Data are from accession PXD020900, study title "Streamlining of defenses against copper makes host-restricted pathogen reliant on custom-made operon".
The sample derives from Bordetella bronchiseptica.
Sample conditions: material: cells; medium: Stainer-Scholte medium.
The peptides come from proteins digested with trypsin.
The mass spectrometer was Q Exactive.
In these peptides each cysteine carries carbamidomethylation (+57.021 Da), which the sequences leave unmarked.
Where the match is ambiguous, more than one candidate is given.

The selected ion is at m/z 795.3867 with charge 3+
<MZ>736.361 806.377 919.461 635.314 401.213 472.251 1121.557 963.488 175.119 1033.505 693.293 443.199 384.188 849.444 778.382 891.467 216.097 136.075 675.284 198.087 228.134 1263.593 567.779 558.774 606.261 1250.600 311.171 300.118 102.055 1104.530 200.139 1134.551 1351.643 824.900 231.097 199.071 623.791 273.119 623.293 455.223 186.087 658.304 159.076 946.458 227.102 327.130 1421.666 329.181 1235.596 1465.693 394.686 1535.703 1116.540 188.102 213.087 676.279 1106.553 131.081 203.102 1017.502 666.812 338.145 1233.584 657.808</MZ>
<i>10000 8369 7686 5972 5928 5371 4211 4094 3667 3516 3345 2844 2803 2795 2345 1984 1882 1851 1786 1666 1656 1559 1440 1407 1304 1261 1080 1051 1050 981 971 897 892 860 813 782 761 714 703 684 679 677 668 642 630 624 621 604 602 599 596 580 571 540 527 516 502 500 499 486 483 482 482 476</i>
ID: RGNDYSLLNTESANLTYAPER [confident]
Mods: none
Formula: C101H158N30O37
Theoretical neutral mass: 2383.1404 Da
Error: -0.9 ppm
Protein match: Argininosuccinate synthase (argG, Q7WKW7)
Protein positions: 366-386
Protein's organism: Bordetella bronchiseptica
Residues whose order the peaks leave open: R1-D4, S12-A13, P19-E20
Annotated peaks: 736.36 [y6], 806.38 [b7], 919.46 [b8], 635.31 [y5], 401.21 [y3], 472.25 [y4], 1121.56 [y10], 963.49 [y8], 175.12 [y1], 1033.51 [b9], 693.29 [b6], 443.20 [b4], 384.19 [y3-NH3], 849.44 [y7], 778.38 [a7], 891.47 [a8], 216.10 [NT internal], 136.08 [Y immonium], 675.28 [b6-H2O], 198.09 [NT-H2O internal], 228.13 [LN internal], 1263.59 [b11], 567.78 [b10++], 558.77 [b10-H2O++], 606.26 [b5], 1250.60 [y11], 311.17 [LNT-H2O internal], 102.06 [E immonium], 1104.53 [y10-NH3], 200.14 [LN-CO internal], 1134.55 [b10], 1351.64 [y12], 824.90 [b15++], 231.10 [TE internal], 623.79 [b11-NH3++], 273.12 [SAN internal], 623.29 [b11-H2O++], 455.22 [y4-NH3], 186.09 [AN internal], 159.08 [SA internal], 946.46 [y8-NH3], 227.10 [PE internal], 1421.67 [b13], 329.18 [LNT internal], 1235.60 [a11], 1465.69 [y13], 394.69 [b7-H2O++], 1535.70 [b14], 1116.54 [b10-H2O], 188.10 [NT-CO internal], 213.09 [TE-H2O internal], 1106.55 [a10], 131.08 [SA-CO internal], 203.10 [TE-CO internal], 1017.50 [y9-NH3], 666.81 [b12-H2O++], 338.15 [b6-H2O++]